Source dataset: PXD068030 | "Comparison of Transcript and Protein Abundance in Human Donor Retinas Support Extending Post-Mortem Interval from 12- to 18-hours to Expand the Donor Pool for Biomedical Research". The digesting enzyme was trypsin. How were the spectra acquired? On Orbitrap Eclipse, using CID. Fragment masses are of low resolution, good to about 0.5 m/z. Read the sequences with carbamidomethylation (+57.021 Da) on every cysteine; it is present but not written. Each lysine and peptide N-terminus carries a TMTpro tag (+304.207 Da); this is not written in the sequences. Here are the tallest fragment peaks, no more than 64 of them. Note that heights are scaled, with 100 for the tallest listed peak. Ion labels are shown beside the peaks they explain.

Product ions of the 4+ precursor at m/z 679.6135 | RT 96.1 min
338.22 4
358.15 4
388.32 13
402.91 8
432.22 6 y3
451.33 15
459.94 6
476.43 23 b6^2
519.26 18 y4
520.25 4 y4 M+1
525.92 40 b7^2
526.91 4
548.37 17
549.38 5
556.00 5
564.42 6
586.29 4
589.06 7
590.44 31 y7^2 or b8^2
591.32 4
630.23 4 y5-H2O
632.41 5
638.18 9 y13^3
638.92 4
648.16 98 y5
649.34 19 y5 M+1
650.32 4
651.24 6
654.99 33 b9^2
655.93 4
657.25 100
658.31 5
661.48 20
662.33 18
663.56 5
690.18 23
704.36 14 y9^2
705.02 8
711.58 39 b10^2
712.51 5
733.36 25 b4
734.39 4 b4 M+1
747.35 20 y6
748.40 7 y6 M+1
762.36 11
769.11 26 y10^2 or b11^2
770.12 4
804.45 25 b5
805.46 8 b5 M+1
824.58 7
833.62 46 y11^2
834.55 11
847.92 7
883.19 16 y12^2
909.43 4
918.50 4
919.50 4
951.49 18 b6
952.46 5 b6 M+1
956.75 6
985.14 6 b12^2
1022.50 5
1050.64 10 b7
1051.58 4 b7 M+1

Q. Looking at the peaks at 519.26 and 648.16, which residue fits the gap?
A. The interval measures 128.90 and matches glutamate (E), residue mass 129.04.

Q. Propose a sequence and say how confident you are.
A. EDLAAFVEELDKVESQER
Certainty: almost certain, 99%
Other possibilities: -

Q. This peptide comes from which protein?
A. DNA topoisomerase 2-beta (TOP2B, Q02880), residues 1187 to 1204.

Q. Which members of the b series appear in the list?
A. b4, b5, b6, b7, b9, b10 and b12.